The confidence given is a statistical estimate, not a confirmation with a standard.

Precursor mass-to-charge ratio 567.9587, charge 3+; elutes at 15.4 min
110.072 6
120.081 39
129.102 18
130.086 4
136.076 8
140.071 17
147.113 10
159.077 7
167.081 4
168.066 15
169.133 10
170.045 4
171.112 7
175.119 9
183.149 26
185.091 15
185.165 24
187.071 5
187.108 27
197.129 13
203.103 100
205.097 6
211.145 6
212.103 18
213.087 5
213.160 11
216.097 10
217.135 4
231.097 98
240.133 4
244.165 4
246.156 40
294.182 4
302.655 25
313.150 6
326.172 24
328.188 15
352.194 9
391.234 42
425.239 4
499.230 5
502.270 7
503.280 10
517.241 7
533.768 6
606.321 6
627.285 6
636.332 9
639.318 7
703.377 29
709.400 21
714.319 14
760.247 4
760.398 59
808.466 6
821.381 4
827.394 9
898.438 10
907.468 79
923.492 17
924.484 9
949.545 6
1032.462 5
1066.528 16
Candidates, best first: {"VPLDPNPAALSHEDAR": "confident, 99%"}
PTMs: none; Formula: C73H116N22O25; Theoretical neutral mass: 1700.8482 Da; Precursor mass error: +3.6 ppm; Matched intensity: 15%; Bonds covered: 9 of 15; Source protein: 4a-hydroxytetrahydrobiopterin dehydratase (BRADI_1g78660v3, A0A2K2DVU2); Protein positions: 109-124; Order not shown by the fragments: V1-P2, L3-D4, P5-N6, P7-A8, H12-D14
Peaks accounted for: 110.072 immonium H; 169.133 a2; 175.119 y1; 197.129 b2; 246.156 y2; 425.239 b4; 533.768 y10^2; 627.285 y5; 636.332 b6; 639.318 y12^2; 714.319 y6; 827.394 y7; 898.438 y8; 1066.528 y10

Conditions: The origin of the sample is Brachypodium distachyon. Conditions of this sample: material: leaf; health: healthy; extract: co-immunoprecipitation eluate, in-gel trypsin digest. Digestion was done with trypsin. The peptide ions were fragmented by HCD; the mass spectrometer was Q Exactive HF.